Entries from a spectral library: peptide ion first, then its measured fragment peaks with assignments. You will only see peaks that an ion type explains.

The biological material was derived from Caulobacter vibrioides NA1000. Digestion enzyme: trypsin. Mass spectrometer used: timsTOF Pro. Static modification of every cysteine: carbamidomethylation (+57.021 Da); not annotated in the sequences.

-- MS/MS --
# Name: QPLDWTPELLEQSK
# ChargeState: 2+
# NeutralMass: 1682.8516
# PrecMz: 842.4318
mass/charge,rel_int,label
1683.86,1.000,precursor
943.51,0.355,y8
724.33,0.165,b6-17
1044.56,0.121,y9
437.20,0.104,b4-17
717.41,0.098,y6
623.27,0.087,b5-17
1230.66,0.046,y10
491.25,0.045,y4
516.25,0.035,int. LDWT
436.22,0.033,b4-18
362.20,0.032,y3
723.35,0.027,b6-18
741.36,0.023,b6
673.34,0.021,y11^2
1063.53,0.020,b9-17
Confidence: secure, 99%

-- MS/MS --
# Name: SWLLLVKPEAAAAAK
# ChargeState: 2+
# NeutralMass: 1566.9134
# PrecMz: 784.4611
mass/charge,rel_int,label
728.39,1.000,y8
500.29,0.751,b4
1181.72,0.641,y12
856.49,0.583,y9
712.43,0.474,b6
387.20,0.445,b3
274.12,0.351,b2
1068.64,0.296,y11
613.37,0.178,b5
595.35,0.177,b5-18
1294.82,0.168,y13
955.56,0.145,y10
369.18,0.099,int. PEAA
710.39,0.094,y8-18
585.37,0.080,a5
454.34,0.077,int. LLVK
511.25,0.071,int. PEAAAA
369.19,0.065,b3-18
431.26,0.062,y5
631.87,0.062,b12-17^2
Confidence: secure, 99%

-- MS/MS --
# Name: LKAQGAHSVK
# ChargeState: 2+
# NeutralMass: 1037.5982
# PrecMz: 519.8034
mass/charge,rel_int,label
1038.60,1.000,precursor
797.43,0.436,y8
726.39,0.217,y7
598.33,0.185,y6
709.36,0.133,y7-17
454.75,0.102,y9-17^2
779.42,0.096,y8-18
892.50,0.080,b9
925.52,0.070,y9
708.37,0.059,y7-18
441.29,0.055,b4
446.76,0.046,b9^2
397.22,0.041,b8^2
313.22,0.038,b3
424.26,0.038,b4-17
541.32,0.035,y5
224.18,0.033,b2-18
388.21,0.031,b8-18^2
242.18,0.029,b2
Confidence: secure, 99%